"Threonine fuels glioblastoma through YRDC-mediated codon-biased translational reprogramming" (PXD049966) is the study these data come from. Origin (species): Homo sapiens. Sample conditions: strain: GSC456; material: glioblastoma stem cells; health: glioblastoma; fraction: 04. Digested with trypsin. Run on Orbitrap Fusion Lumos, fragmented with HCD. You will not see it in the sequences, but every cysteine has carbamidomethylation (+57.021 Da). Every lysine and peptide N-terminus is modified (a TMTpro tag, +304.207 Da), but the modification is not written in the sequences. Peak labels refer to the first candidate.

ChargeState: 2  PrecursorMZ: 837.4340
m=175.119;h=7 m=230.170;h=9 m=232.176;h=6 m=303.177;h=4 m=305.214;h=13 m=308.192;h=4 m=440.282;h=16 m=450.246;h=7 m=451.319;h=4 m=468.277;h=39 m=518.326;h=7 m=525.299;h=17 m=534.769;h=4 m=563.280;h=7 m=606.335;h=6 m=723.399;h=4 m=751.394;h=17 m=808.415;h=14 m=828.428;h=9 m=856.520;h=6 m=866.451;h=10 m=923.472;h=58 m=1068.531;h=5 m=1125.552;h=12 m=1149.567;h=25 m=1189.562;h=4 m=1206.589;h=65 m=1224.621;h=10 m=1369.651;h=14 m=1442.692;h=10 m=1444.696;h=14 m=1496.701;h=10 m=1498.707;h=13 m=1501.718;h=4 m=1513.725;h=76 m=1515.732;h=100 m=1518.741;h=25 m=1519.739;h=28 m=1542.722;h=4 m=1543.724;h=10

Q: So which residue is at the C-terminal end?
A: The residue is arginine (R).

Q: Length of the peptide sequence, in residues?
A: Peptide length = 13 residues.

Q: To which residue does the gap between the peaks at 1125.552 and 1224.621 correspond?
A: The residue mass of valine (V) is 99.068, which matches the gap of 99.069.

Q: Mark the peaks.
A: {"175.119": "y1", "303.177": "y3", "450.246": "y4", "606.335": "y6", "866.451": "y8", "923.472": "y9", "1149.567": "y11", "1206.589": "y12", "468.277": "b1", "525.299": "b2", "751.394": "b4", "808.415": "b5", "1068.531": "b7", "1125.552": "b8", "1224.621": "b9", "1189.562": "y12-NH3", "440.282": "a1", "723.399": "a4", "828.428": "prec-H2O++", "305.214": "whole tag"}

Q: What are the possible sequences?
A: YGPEGPYGVFAGR
Assignment confidence: near certain, 99%

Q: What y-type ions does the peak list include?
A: y1, y3, y4, y6, y8, y9, y11 and y12.

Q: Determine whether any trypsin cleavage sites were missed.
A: No missed sites.

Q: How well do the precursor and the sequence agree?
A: The calculated value is m/z 837.4340, and the resulting error is 0.0 ppm.